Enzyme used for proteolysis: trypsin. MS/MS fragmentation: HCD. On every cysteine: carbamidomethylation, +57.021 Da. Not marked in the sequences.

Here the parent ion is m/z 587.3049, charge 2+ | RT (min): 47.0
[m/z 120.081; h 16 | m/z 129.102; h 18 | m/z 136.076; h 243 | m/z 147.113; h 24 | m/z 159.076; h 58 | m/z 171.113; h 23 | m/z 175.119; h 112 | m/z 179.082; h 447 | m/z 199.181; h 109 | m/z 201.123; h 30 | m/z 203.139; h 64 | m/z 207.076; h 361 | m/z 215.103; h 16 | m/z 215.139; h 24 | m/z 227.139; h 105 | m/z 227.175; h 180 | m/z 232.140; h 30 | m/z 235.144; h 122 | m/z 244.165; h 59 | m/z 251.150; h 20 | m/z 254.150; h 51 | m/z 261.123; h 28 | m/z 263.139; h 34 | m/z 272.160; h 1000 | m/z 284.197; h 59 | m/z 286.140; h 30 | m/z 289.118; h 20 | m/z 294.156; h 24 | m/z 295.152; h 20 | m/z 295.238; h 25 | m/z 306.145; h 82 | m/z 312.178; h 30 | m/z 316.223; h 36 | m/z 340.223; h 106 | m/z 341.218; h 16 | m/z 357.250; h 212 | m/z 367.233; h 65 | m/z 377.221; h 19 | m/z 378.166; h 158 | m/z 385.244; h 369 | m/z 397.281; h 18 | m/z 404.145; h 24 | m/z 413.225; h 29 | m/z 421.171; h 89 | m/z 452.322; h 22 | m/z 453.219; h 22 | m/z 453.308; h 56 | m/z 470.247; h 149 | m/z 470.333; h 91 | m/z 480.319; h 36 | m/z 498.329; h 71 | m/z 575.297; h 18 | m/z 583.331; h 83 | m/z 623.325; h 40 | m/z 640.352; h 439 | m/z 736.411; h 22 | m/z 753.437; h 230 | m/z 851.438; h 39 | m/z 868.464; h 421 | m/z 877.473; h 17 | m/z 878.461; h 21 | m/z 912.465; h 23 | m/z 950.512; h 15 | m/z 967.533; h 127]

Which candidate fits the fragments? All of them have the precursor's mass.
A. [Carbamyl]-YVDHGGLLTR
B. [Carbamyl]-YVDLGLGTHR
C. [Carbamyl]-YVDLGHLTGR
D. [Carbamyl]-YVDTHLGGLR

Answer: B

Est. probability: 99%
Fragment ions: y(1) at 175.12; y(2) at 312.18; y(3) at 413.23; y(4) at 470.25; y(5) at 583.33; y(6) at 640.35; y(7) at 753.44; y(7)(2+) at 377.22; y(8) at 868.46; y(9) at 967.53; b(1) at 207.08; b(2) at 306.15; b(3) at 421.17; y(2)-17 at 295.15; y(4)-17 at 453.22; y(6)-17 at 623.33; y(7)-17 at 736.41; y(8)-17 at 851.44; y(9)-17 at 950.51; a(1) at 179.08; GT internal at 159.08; LG internal at 171.11; VD internal at 215.10; LGT-18 internal at 254.15; LGT internal at 272.16; LGL internal at 284.20; DLG internal at 286.14; LGLG internal at 341.22; Imm-Y at 136.08